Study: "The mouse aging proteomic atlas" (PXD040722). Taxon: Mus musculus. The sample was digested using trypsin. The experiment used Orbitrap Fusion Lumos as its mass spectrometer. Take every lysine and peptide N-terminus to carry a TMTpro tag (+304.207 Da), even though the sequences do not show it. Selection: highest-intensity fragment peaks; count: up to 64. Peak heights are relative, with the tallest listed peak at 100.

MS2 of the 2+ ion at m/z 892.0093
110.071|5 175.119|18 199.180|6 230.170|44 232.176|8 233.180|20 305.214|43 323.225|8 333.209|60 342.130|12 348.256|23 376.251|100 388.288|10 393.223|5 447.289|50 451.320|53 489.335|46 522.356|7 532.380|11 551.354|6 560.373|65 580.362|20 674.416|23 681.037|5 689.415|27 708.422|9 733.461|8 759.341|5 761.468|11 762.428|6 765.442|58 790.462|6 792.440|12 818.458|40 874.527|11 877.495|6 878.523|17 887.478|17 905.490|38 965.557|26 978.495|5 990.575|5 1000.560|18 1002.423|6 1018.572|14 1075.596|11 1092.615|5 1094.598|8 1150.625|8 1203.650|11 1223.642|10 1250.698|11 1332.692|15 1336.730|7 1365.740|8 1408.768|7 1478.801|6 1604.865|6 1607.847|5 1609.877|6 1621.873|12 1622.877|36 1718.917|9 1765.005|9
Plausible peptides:
- AALEESIGQEK (99%)
Elemental formula: C65[13C]14H133N15[15N]4O26; Precursor mass error: +1.1 ppm; Explained intensity: 60%; Bonds covered: 10 of 10
Ion assignments: cleaved tag 305.214, a1 348.256, b1 376.251, b2 447.289, y1 451.320, a3 532.380, b3 560.373, y2 580.362, b4 689.415, y3 708.422, y4 765.442, a5 790.462, b5 818.458, a6 877.495, y5 878.523, b6-H2O 887.478, b6 905.490, y6 965.557, a7 990.575, b7-H2O 1000.560, b7 1018.572, b8 1075.596, y7 1094.598, b9 1203.650, y8 1223.642, b10 1332.692, y9 1336.730